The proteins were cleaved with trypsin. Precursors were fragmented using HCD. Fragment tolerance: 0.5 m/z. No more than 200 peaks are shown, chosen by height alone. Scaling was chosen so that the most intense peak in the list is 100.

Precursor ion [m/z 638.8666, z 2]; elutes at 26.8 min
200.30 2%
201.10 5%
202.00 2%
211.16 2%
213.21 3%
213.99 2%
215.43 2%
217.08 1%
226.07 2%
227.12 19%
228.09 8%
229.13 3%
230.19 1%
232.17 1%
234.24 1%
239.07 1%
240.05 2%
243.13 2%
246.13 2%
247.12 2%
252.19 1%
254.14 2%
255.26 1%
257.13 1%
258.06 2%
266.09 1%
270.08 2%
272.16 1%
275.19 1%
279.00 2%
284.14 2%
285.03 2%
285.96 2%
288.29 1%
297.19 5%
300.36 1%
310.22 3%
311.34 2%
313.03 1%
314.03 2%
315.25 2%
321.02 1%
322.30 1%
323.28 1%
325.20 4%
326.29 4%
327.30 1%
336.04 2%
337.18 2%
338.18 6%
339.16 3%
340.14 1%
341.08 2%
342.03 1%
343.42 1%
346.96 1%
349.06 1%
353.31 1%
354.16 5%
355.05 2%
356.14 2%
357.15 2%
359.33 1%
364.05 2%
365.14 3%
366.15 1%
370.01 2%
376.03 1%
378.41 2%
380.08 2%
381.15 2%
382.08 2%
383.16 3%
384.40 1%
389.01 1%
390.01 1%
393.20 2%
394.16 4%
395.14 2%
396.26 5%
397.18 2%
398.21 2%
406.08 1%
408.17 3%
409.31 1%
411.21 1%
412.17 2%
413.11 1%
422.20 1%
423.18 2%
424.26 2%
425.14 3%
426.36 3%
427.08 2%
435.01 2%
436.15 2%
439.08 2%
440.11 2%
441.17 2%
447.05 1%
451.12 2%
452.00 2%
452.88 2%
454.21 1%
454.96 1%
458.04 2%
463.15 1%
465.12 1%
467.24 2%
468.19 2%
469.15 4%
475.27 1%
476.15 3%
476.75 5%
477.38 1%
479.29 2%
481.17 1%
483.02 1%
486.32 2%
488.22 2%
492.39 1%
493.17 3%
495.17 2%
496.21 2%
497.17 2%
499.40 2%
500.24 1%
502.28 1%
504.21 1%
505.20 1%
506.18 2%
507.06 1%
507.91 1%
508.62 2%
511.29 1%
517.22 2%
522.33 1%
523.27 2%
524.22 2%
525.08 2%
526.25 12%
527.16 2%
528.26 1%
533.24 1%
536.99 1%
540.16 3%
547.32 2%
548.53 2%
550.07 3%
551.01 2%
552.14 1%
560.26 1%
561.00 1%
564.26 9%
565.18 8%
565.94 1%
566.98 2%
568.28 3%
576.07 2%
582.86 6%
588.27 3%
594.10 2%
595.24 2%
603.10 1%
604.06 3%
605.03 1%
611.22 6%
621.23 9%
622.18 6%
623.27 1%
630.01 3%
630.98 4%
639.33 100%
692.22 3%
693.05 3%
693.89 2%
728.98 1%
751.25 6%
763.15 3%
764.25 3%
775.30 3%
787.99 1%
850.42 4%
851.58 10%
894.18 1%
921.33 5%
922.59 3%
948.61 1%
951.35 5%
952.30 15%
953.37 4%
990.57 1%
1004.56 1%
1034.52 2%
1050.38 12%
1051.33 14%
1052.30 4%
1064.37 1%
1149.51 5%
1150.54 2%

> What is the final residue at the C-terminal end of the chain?
Arginine (R)

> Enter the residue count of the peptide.
Length: 11 residues.

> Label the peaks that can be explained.
mz,ion
338.18,y2
467.24,y3
564.26,y4
850.42,y7
951.35,y8
1050.38,y9
526.25,y9^2
227.12,b2
326.29,b3
630.01,p-H2O^2

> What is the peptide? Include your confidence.
- LLVTSAKPEYR (firm)

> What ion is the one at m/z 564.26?
The peak at m/z 564.26 is assigned to y4, which represents the last 4 residues (PEYR), charge 1+.

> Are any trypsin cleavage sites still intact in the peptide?
None present.

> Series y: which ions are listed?
y2, y3, y4, y7, y8 and y9.

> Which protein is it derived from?
Minor teichoic acid biosynthesis protein GgaB (ggaB, P46918), residues 658 to 668.